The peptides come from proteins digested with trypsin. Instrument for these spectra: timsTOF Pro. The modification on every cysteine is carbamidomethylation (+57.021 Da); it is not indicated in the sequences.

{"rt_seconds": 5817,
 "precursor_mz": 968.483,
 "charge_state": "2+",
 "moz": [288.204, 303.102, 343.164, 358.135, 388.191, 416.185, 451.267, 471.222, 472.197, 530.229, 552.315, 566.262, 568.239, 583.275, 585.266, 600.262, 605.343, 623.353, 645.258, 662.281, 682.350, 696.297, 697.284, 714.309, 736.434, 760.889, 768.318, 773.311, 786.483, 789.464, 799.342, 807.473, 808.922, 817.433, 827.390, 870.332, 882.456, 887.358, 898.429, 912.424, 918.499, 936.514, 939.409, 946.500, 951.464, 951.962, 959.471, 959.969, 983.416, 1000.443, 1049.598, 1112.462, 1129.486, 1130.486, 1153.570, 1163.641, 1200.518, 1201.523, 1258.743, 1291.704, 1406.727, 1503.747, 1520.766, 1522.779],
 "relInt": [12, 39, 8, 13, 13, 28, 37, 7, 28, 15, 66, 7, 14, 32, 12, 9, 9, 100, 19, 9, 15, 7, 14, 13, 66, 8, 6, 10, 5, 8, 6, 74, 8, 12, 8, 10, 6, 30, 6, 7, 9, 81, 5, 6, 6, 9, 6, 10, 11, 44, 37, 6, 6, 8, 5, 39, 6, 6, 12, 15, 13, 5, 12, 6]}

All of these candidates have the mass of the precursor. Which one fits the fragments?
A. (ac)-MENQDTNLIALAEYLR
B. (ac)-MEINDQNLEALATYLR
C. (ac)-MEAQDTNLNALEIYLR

Select B ((ac)-MEINDQNLEALATYLR). Matches (b and y ions) = 4 for A, 23 for B and 5 for C.

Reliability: confident
Annotated peaks:
y2: 288.204
y3: 451.267
y4: 552.315
y5: 623.353
y6: 736.434
y7: 807.473
y8: 936.514
y9: 1049.598
y10: 1163.641
y11: 1291.704
y12: 1406.727
y13: 1520.766
y13²⁺: 760.889
y14²⁺: 817.433
b2: 303.102
b3: 416.185
b4: 530.229
b5: 645.258
b6: 773.311
b7: 887.358
b8: 1000.443
b9: 1129.486
b10: 1200.518
y5-H2O: 605.343
y7-H2O: 789.464
y8-H2O: 918.499
y13-NH3: 1503.747
y14-NH3²⁺: 808.922
b7-NH3: 870.332
b8-NH3: 983.416
b9-NH3: 1112.462
a3: 388.191
parent-H2O²⁺: 959.471
parent-NH3²⁺: 959.969
internal IND: 343.164
internal NDQ: 358.135
internal INDQ: 471.222
b9 13C: 1130.486
b10 13C: 1201.523